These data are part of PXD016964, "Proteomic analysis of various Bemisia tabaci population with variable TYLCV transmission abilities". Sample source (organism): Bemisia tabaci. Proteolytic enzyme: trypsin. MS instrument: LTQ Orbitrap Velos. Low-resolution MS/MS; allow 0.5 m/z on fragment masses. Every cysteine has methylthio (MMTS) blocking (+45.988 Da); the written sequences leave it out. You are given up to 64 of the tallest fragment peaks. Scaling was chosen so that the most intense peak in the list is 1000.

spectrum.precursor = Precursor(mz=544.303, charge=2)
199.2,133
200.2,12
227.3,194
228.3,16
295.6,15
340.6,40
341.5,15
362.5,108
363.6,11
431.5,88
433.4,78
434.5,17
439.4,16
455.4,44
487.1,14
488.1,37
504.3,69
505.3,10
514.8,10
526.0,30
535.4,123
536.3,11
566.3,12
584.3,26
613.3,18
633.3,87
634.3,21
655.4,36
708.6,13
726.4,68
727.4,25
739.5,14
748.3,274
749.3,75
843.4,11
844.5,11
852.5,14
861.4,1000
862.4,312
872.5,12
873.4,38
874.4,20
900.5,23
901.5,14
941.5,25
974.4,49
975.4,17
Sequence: ILLDEAASQK
Posterior probability: 99%
Mods: none | Formula: C47H82N12O17 | Calculated monoisotopic mass: 1086.5921 Da | Cleavages seen: 8 of 9 | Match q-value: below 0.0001 | Measured neutral mass: 1086.591 Da | Order taken from the database: S8-Q9
Identified fragments: 433.4 -> y4; 504.3 -> y5; 633.3 -> y6; 748.3 -> y7; 861.4 -> y8; 431.5 -> y8²⁺; 974.4 -> y9; 488.1 -> y9²⁺; 227.3 -> b2; 455.4 -> b4; 584.3 -> b5; 655.4 -> b6; 726.4 -> b7; 941.5 -> b9; 199.2 -> a2; 535.4 -> prec-H2O²⁺; 434.5 -> y4 13C; 505.3 -> y5 13C; 634.3 -> y6 13C; 727.4 -> b7 13C; 749.3 -> y7 13C; 862.4 -> y8 13C; 975.4 -> y9 13C